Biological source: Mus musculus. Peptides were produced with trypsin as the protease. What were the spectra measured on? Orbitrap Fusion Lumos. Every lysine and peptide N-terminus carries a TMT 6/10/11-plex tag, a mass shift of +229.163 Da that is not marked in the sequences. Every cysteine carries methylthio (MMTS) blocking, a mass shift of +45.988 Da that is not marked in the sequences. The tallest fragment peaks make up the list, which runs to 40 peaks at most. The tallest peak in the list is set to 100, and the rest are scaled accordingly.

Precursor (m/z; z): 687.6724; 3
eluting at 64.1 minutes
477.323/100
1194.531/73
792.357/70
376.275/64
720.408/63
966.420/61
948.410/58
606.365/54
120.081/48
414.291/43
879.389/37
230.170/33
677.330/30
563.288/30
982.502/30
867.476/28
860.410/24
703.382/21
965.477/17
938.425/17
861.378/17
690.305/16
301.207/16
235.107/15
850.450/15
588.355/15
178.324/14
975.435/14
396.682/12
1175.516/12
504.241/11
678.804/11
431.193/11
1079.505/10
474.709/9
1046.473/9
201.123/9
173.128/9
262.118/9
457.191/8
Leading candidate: ALCNDSSLDFNETK - high, 99%
Elemental formula: C81[13C]8H143N19[15N]2O30S2
Monoisotopic mass: 2059.9960 Da
Mass error: -0.3 ppm
Explained intensity: 85%
Backbone bonds with an ion: 13 of 13
Protein: Sarcoplasmic/endoplasmic reticulum calcium ATPase 1 (Atp2a1, Q8R429)
Residues: 418-431
Neutral mass: 2059.995 Da
Residues whose order the peaks leave open: none
Fragment ions: 477.323 = y2 | 1194.531 = b9 | 792.357 = b5 | 376.275 = y1 | 720.408 = y4 | 966.420 = b7 | 948.410 = b7-18 | 606.365 = y3 | 120.081 = imm. F | 414.291 = b2 | 879.389 = b6 | 230.170 = intact tag | 677.330 = b4 | 563.288 = b3 | 982.502 = y6 | 867.476 = y5 | 703.382 = y4-17 | 965.477 = y6-17 | 938.425 = a7 | 861.378 = b6-18 | 301.207 = b1 | 850.450 = y5-17 | 588.355 = y3-18 | 1079.505 = b8 | 201.123 = internal SL | 173.128 = internal SL-28 | 262.118 = internal FN